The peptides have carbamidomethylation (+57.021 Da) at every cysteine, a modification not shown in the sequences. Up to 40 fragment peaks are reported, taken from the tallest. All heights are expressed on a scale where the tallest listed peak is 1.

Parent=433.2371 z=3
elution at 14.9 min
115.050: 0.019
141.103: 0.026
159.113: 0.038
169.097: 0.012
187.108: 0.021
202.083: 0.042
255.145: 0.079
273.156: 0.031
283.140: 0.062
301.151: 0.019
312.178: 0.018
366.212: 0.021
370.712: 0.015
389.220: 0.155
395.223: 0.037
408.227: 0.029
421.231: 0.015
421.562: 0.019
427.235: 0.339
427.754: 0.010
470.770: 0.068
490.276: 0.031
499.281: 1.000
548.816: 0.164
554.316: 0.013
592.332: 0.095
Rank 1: GGSVGSLSVNKHR
How sure: 99%
Modifications: none
Formula: C53H92N20O18
Error: -0.3 ppm
Bonds covered: 7 of 12
Neutral mass: 1296.689 Da
Order taken from the database: S6-L7, S8-V9, N10-K11, H12-R13
Labelled peaks: 312.178 = y2+; 554.316 = y4+; 370.712 = y6++; 470.770 = y8++; 499.281 = y9++; 548.816 = y10++; 366.212 = y10+++; 592.332 = y11++; 395.223 = y11+++; 115.050 = b2+; 202.083 = b3+; 301.151 = b4+; 490.276 = y9-H2O++; 283.140 = b4-H2O+; 273.156 = a4+; 427.235 = p-H2O+++; 159.113 = int(SV-CO); 169.097 = int(SV-H2O); 187.108 = int(SV)

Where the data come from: Conditions of this sample: run type: standard. Fragmented using HCD. The peptides are synthetic standards.